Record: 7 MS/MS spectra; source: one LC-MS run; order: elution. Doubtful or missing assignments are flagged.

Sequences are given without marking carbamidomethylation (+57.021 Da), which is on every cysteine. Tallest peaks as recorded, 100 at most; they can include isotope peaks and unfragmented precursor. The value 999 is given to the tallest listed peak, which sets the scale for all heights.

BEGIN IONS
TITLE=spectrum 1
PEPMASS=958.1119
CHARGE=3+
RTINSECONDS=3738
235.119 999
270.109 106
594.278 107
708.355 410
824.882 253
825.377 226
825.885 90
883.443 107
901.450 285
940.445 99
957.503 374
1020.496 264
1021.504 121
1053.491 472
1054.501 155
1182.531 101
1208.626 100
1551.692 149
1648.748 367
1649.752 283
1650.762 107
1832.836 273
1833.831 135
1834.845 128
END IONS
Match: HPGDAPVLNHPSPPGSQEPAYQGSTSSR isolated at M+2 - highly likely
Peak identities: b2 (235.119) | y10 (1053.491) | y16 (1648.748) | b9 (901.450) | y16 M+1 (1649.752) | y18 (1832.836) | b10-H2O (1020.496) | y16++ (824.882) | y16++ M+1 (825.377) | y10 M+1 (1054.501) | y15 (1551.692) | y18 M+1 (1833.831) | y18 M+2 (1834.845) | b10-H2O M+1 (1021.504) | b9-H2O (883.443) | y6 (594.278) | y16 M+2 (1650.762) | internal-PGD (270.109) | y11 (1182.531) | y16++ M+2 (825.885)

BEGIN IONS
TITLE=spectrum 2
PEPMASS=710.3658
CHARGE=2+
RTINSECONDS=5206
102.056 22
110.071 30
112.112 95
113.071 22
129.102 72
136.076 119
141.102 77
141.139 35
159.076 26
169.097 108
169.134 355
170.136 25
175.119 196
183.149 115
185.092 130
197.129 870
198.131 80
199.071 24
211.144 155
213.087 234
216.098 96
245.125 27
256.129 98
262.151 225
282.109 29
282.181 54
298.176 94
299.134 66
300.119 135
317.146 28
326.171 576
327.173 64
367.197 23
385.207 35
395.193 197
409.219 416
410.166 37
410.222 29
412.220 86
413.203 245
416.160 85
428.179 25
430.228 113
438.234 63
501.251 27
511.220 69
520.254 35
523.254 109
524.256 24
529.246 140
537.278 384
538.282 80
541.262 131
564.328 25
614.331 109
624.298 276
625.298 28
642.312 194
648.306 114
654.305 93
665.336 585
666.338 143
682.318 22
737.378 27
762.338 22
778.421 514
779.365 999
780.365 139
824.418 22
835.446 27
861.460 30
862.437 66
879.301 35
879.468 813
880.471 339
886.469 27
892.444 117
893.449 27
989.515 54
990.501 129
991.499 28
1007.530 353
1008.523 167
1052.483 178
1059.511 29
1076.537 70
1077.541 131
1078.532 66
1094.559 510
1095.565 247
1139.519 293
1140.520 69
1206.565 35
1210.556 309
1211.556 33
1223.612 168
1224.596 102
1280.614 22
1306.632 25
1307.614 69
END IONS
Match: [Delta:H(2)C(2)]-LGESQTLQQFSR - highly likely
Peak identities: b2 (197.129) | y7 (879.468) | y5 (665.336) | b3 (326.171) | y6 (778.421) | y9 (1094.559) | y3 (409.219) | y4 (537.278) | a2 (169.134) | y8 (1007.530) | y7 M+1 (880.471) | b6-H2O (624.298) | y9 M+1 (1095.565) | b4 (413.203) | y2 (262.151) | b4-H2O (395.193) | y1 (175.119) | b6 (642.312) | y10 (1223.612) | y5 M+1 (666.338) | b5 (541.262) | y9-NH3 (1077.541) | y8-NH3 (990.501) | y5-NH3 (648.306) | internal-SQTL (430.228) | b5-H2O (523.254) | internal-SQ (216.098) | a1 (112.112) | a3 (298.176) | b2 M+1 (198.131) | y4 M+1 (538.282) | y7-NH3 (862.437) | internal-SQT-H2O (299.134) | b3 M+1 (327.173) | y8-H2O (989.515) | y4-NH3 (520.254) | y10-NH3 (1206.565) | a4 (385.207) | y7-H2O (861.460) | y3 M+1 (410.222) | b6-H2O M+1 (625.298) | internal-SQT (317.146) | y8-NH3 M+1 (991.499) | b7-H2O (737.378) | y2-NH3 (245.125) | a2 M+1 (170.136) | b5-H2O M+1 (524.256) | y11 (1280.614) | immonium E (102.056)

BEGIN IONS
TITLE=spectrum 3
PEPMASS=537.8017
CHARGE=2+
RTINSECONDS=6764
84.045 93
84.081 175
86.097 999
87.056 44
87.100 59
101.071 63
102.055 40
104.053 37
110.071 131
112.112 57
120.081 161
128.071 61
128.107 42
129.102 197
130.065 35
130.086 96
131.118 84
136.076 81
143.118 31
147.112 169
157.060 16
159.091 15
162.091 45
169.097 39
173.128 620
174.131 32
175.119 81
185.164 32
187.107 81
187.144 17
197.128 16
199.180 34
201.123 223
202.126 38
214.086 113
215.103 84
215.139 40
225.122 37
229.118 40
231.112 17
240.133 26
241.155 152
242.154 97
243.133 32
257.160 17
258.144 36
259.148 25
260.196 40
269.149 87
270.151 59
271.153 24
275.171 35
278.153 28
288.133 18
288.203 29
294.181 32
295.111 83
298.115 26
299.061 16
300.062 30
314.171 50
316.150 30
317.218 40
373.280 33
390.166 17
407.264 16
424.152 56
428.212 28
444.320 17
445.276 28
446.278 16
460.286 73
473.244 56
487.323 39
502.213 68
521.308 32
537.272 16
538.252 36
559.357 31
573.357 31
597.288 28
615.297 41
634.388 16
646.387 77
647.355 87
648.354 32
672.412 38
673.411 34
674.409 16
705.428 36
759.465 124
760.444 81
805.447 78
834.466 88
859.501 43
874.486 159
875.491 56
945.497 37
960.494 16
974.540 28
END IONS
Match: VDVLCGIGIK isolated at M+1 - highly likely
Peak identities: immonium L/I (86.097) | y1-H2O (129.102) | immonium K-NH3 (84.081) | y1 (147.112) | y1-NH3 (130.086) | y6 (647.355) | b2 (215.103) | a2 (187.107) | y7 (760.444) | immonium L/I M+1 (87.100) | b3 (314.171) | y8 (859.501) | y3 (317.218) | y2 (260.196) | y5 (487.323) | y6 M+1 (648.354) | y9 (974.540)

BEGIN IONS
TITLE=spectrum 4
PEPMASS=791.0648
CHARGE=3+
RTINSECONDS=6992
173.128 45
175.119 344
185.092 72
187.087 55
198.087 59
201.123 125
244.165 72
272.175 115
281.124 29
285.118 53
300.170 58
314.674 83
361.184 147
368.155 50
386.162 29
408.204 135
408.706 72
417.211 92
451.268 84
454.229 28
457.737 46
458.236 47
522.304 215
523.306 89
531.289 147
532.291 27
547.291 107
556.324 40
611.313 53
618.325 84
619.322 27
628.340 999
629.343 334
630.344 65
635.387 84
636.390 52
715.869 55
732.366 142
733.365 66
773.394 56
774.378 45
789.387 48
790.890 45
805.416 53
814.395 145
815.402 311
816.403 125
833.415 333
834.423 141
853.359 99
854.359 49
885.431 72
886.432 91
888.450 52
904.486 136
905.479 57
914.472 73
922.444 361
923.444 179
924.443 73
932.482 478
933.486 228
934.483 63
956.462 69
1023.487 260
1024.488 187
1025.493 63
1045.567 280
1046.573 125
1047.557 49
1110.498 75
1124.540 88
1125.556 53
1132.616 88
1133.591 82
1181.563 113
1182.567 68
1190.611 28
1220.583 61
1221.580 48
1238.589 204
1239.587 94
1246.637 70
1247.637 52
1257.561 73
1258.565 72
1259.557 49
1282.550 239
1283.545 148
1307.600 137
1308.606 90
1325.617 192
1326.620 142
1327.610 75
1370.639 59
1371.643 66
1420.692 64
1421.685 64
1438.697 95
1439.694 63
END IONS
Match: IGGASSRGENSYGLETVCKDIR isolated at M+2 - less likely
Peak identities: y1 (175.119) | b9 (815.402) | b9++ (408.204) | b9 M+1 (816.403) | y9 (1133.591) | b9++ M+1 (408.706) | y6-NH3 (773.394) | b7-H2O (611.313) | y10 (1190.611)

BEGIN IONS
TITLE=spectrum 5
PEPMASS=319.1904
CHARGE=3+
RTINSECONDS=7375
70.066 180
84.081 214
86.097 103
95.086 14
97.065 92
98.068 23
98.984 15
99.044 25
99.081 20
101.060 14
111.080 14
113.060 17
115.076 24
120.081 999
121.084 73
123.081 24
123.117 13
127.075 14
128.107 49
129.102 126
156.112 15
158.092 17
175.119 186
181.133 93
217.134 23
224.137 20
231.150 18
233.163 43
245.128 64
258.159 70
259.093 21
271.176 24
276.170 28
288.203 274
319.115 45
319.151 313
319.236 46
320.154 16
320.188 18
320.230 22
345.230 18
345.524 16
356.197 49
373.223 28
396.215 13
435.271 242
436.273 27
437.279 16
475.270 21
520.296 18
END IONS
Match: KFPFFLR isolated at M+1 - almost certain
Peak identities: immonium F (120.081) | y2 (288.203) | y3 (435.271) | immonium K-NH3 (84.081) | y1 (175.119) | immonium P (70.066) | immonium L/I (86.097) | immonium F M+1 (121.084) | b2-H2O (258.159) | internal-FP (245.128) | b3-NH3 (356.197) | b3 (373.223) | b2 (276.170) | y3 M+1 (436.273) | y2-NH3 (271.176) | internal-FP-CO (217.134) | b4 (520.296) | a3 (345.230) | y1-NH3 (158.092) | y3 M+2 (437.279)

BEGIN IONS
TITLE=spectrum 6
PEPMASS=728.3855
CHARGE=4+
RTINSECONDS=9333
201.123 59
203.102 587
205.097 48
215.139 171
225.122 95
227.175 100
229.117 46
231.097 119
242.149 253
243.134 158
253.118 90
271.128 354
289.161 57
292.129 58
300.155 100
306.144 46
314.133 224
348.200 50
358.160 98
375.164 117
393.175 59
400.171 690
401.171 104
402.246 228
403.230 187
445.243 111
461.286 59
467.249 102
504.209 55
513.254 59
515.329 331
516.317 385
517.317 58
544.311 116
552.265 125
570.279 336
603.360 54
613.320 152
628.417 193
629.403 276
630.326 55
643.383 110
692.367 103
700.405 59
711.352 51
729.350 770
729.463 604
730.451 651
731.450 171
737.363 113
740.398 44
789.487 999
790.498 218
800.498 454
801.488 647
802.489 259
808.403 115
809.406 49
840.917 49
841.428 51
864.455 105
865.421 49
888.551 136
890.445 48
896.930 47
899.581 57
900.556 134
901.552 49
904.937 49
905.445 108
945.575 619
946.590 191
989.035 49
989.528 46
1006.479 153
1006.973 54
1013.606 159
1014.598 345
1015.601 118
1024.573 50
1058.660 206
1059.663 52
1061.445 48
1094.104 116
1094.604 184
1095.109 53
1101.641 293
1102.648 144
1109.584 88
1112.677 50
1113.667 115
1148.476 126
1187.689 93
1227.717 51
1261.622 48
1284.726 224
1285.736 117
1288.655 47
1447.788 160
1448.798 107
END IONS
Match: TTESGFTPLHIAAHYGNVNVATLLLN[Deamidated]R - more likely than not
Peak identities: y6 (730.451) | y7 (801.488) | b2 (203.102) | y4 (516.317) | y9 (1014.598) | y5 (629.403) | y7 M+1 (802.489) | y12 (1284.726) | b3-H2O (314.133) | y3 (403.230) | y20++ M+1 (1094.604) | y6 M+1 (731.450) | y13 (1447.788) | y8 (900.556) | y9 M+1 (1015.601) | y12 M+1 (1285.736) | y20++ (1094.104) | y10 (1113.667) | y13 M+1 (1448.798) | internal-PLHI (461.286) | internal-SGFT (393.175) | y4 M+1 (517.317) | internal-SGF (292.129) | internal-PLHIAA (603.360) | y20++ M+2 (1095.109) | y11 (1227.717) | y18++ (989.035) | y8 M+1 (901.552) | b17-H2O++ (890.445) | internal-GFT (306.144)

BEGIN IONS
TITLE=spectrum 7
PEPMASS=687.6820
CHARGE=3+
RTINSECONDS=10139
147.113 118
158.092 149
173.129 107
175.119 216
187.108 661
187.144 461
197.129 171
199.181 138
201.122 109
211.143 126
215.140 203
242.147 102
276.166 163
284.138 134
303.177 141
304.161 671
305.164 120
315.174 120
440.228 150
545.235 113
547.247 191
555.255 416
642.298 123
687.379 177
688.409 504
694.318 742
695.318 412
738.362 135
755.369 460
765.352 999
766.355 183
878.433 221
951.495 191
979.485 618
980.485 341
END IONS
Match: DVPWGVDSLITLAFQDQ[Deamidated]R - about even / DVPWGVDSLITLAFQ[Deamidated]DQR - less likely
These differ only in where the modification sits.
Peak identities for the first candidate: y6 (765.352) | y5 (694.318) | y2 (304.161) | a2 (187.108) | y8 (979.485) | internal-IT-CO (187.144) | b5 (555.255) | y5 M+1 (695.318) | y8 M+1 (980.485) | y7 (878.433) | y1 (175.119) | internal-IT (215.140) | y4 (547.247) | y6 M+1 (766.355) | internal-VP (197.129) | internal-VPWG (440.228) | y1-NH3 (158.092) | internal-PW (284.138) | y2 M+1 (305.164) | internal-SL (201.122) | internal-SL-CO (173.129)

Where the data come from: In terms of species, the sample is from Mus musculus. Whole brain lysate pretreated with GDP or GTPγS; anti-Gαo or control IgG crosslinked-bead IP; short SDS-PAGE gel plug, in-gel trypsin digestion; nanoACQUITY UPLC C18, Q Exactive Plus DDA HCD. Digestion: trypsin. Acquisition instrument: Q Exactive Plus.